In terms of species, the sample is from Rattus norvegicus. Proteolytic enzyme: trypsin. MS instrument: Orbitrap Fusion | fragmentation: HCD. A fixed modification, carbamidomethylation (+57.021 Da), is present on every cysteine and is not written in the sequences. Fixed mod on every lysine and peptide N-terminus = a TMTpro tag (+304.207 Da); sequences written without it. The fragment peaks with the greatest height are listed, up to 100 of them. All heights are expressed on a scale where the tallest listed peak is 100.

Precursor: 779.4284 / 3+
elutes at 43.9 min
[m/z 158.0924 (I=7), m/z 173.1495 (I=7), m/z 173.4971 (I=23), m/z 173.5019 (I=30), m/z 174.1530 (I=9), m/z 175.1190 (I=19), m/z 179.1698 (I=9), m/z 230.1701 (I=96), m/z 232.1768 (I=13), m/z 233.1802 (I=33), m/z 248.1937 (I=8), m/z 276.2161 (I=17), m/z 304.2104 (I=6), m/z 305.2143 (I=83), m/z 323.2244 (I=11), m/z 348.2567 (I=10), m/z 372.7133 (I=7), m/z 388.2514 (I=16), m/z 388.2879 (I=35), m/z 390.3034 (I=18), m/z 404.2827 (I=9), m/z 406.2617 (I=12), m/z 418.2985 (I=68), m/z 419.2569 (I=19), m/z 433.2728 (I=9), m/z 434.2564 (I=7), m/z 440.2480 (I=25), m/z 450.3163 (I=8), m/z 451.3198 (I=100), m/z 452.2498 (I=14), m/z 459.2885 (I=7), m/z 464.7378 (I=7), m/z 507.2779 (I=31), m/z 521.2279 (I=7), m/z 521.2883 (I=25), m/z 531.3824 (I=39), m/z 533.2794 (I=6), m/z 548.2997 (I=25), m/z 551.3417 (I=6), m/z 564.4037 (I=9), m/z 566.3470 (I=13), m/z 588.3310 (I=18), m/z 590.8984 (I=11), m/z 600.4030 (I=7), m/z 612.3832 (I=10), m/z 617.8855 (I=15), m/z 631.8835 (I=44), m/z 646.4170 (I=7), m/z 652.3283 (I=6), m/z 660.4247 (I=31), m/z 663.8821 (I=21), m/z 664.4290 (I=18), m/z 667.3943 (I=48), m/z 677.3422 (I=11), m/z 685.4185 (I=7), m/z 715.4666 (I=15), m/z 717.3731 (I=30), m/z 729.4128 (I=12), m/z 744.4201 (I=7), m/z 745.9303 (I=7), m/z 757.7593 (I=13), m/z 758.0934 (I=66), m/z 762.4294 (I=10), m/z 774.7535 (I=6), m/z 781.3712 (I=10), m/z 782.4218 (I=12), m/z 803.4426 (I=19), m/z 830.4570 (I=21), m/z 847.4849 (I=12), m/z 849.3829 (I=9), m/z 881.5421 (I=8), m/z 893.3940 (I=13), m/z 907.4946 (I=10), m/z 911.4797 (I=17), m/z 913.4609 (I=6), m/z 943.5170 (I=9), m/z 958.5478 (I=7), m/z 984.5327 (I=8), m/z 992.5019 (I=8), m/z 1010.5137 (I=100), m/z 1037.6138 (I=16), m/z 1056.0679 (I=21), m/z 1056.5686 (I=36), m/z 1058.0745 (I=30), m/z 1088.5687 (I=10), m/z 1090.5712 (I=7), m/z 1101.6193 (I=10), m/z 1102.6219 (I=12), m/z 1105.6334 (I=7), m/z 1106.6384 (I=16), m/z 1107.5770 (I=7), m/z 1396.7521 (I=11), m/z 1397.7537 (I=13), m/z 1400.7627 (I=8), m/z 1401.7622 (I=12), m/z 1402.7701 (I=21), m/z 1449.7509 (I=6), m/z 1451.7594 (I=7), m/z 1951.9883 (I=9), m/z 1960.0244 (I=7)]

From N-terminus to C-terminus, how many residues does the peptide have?
12 amino acid residues.

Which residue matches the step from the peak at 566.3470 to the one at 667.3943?
The separation is 101.0473, consistent with threonine (T) at residue mass 101.0477.

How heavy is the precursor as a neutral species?
2335.263 Da [(m/z − 1.00728) × 3].

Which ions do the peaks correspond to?
451.3198: y1 +K | 566.3470: y2 +D | 667.3943: y3 +T | 782.4218: y4 +D | 913.4609: y5 +M | 1010.5137: y6 +P | 907.4946: y10^2 | 452.2498: b1 +M(+15.99) | 652.3283: b3 +AE | 781.3712: b4 +E | 663.8821: b6^2 +LK | 992.5019: y6-18 | 459.2885: b2-64 | 588.3310: b3-64 | 717.3731: b4-64 | 830.4570: b5-64 | 758.0934: precursor-64^3 | 305.2143: intact tag

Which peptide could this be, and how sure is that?
  M(+15.99)AEELKPMDTDK: 0.99

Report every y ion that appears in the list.
y1, y2, y3, y4, y5, y6 and y10.

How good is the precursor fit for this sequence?
Error +2.1 ppm vs. calculated m/z 779.4268.

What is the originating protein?
Protein O-GlcNAcase (Oga, Q8VIJ5), residues 492 to 503 (shared; other genes: 1).